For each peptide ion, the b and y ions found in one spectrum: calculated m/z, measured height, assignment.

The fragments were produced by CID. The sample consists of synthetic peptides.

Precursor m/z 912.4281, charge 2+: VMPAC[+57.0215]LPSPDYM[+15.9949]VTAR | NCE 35
559.237	20	b5
672.321	180	b6
713.329	20	y12++
756.371	20	y6
769.374	10	b7
797.374	999	y14++
856.406	40	b8
871.398	10	y7
968.451	60	y8
1055.483	20	y9
1152.535	559	y10
1265.620	60	y11
1425.650	20	y12
1593.740	10	y14

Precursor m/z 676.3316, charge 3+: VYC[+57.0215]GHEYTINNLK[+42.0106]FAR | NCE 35
246.156	100	y2
263.139	40	b2
282.169	40	y4++
338.711	40	y5++
393.224	519	y3
395.732	70	y6++
423.170	20	b3
452.754	150	y7++
480.191	30	b4
505.705	50	b8++
509.296	80	y8++
559.819	20	y9++
562.247	220	b9++
563.330	999	y4
617.250	10	b5
619.269	240	b10++
641.351	20	y10++
732.832	669	b12++
746.293	20	b6
774.402	20	y12++
790.457	210	y6
802.913	20	y13++
817.885	340	b13++
882.928	430	y14++
891.419	220	b14++
904.500	400	y7
909.356	100	b7
926.938	230	b15++
964.460	40	y15++
1010.404	160	b8
1017.584	20	y8
1118.632	10	y9
1123.488	190	b9
1237.531	50	b10
1351.574	20	b11
1464.658	30	b12

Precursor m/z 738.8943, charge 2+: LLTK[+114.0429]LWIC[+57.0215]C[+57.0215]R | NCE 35
227.175	20	b2
328.223	30	b3
335.150	100	y2
454.217	20	y6++
495.180	839	y3
570.361	160	b4
571.823	30	b8++
575.286	170	y7++
608.264	669	y4
625.810	999	y8++
651.839	10	b9++
682.352	420	y9++
683.445	559	b5
794.344	999	y5
869.524	370	b6
907.428	569	y6
982.608	490	b7
1142.639	80	b8
1149.566	80	y7
1250.613	90	y8
1302.670	40	b9

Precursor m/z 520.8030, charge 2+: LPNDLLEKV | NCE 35
211.144	30	b2
246.181	70	y2
375.224	50	y3
415.735	40	y7++
440.214	70	b4
462.263	200	b8++
464.261	999	y8++
488.308	70	y4
553.298	40	b5
601.392	60	y5
666.382	60	b6
716.419	40	y6
795.425	140	b7
830.462	140	y7
923.520	60	b8
927.515	100	y8

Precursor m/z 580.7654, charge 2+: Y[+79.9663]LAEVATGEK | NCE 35
276.155	30	y2
333.177	190	y3
357.121	420	b2
428.158	260	b3
434.225	260	y4
459.251	20	y9++
505.262	749	y5
557.201	360	b4
604.330	589	y6
656.269	430	b5
727.306	160	b6
733.373	549	y7
804.410	999	y8
828.354	110	b7
885.375	20	b8
917.494	60	y9
1014.418	100	b9

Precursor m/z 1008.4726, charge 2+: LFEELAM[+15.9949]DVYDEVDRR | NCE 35
331.220	589	y2
390.202	50	b3
446.247	20	y3
519.245	130	b4
526.262	140	y8++
545.315	100	y4
583.775	30	y9++
632.329	150	b5
657.293	210	y10++
674.358	829	y5
692.812	20	y11++
703.366	200	b6
749.354	180	y12++
789.385	100	y6
813.875	190	y13++
850.401	100	b7
878.396	110	y14++
921.417	30	b15++
951.931	70	y15++
952.448	110	y7
965.428	450	b8
1051.517	999	y8
1064.497	270	b9
1166.544	90	y9
1227.560	130	b10
1313.579	20	y10
1342.587	270	b11
1471.630	60	b12
1570.698	60	b13
1685.725	250	b14
1841.826	80	b15

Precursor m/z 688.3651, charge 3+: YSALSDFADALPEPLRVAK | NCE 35
251.103	50	b2
322.140	40	b3
435.224	40	b4
455.279	40	y8++
511.821	10	y9++
522.256	10	b5
547.340	20	y10++
604.854	30	y11++
637.283	20	b6
640.372	40	y12++
713.906	60	y13++
771.420	180	y14++
814.936	859	y15++
871.478	400	y16++
873.938	10	b16++
906.996	999	y17++
909.552	30	y8
950.512	220	y18++